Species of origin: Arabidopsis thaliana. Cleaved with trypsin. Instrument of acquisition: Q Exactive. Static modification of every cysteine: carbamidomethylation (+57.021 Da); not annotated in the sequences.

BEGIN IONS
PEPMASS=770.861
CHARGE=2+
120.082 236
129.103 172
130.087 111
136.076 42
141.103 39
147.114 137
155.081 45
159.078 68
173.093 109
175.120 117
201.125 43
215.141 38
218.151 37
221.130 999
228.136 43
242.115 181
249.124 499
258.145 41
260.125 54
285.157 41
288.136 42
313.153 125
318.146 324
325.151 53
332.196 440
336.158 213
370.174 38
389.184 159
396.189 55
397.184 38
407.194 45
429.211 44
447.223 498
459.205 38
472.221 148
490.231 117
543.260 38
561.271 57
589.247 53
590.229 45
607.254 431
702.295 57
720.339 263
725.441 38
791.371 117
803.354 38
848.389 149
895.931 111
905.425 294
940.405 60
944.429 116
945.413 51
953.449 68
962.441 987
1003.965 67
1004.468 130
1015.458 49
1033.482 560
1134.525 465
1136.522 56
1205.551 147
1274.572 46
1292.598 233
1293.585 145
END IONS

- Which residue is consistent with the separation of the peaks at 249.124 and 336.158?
  The spacing comes out at 87.034. That corresponds to serine (S), residue mass 87.032.

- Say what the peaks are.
  y1 = 147.114, y3 = 332.196, y4 = 447.223, y5 = 607.254, y6 = 720.339, y7 = 791.371, y8 = 848.389, y9 = 905.425, y10 = 962.441, y11 = 1033.482, y12 = 1134.525, y13 = 1205.551, y14 = 1292.598, b2 = 249.124, b3 = 336.158, b4 = 407.194, y1-H2O = 129.103, y1-NH3 = 130.087, y2-NH3 = 258.145, y4-H2O = 429.211, y5-NH3 = 590.229, y10-NH3 = 945.413, y14-H2O = 1274.572, b3-H2O = 318.146, b4-H2O = 389.184, b5-H2O = 490.231, b6-H2O = 561.271, a2 = 221.130, int(AT-H2O) = 155.081, int(SA) = 159.078, int(AT) = 173.093, int(SAT-H2O) = 242.115, int(SAT) = 260.125, immonium F = 120.082

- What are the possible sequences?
  TFSATAGGGALCN(deam)GQK
Est. probability: 99%

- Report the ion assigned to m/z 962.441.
  That peak, m/z 962.441, is y10: the last 10 residues (GGGALCNGQK), charge 1+.